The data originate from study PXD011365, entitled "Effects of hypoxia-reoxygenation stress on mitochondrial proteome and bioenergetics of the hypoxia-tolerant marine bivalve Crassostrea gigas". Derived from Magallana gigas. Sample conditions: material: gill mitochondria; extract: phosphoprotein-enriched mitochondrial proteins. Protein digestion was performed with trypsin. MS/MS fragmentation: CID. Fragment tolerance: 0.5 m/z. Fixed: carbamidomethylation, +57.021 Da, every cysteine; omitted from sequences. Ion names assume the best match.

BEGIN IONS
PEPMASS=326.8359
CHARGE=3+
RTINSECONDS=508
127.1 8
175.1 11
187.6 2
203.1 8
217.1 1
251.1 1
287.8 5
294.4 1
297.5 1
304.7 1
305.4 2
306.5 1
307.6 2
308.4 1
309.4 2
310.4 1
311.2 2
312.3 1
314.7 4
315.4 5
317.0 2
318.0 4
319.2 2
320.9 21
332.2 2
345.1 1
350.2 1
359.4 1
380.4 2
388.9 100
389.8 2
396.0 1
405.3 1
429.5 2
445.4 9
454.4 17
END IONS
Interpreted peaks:
a2	175.1
b2 or b4^2+	203.1
y5^2+	287.8
p-18^3+	320.9
y7^2+	388.9
y8-18^2+	445.4
y8^2+	454.4
Peptide call: AMSDAEVKK - very high, 99%
Modifications: none | Monoisotopic mass: 977.4852 Da | Matched intensity: 75% | Measured neutral mass: 977.486 Da | Residues the ladder does not order: S3-D4, A5-K9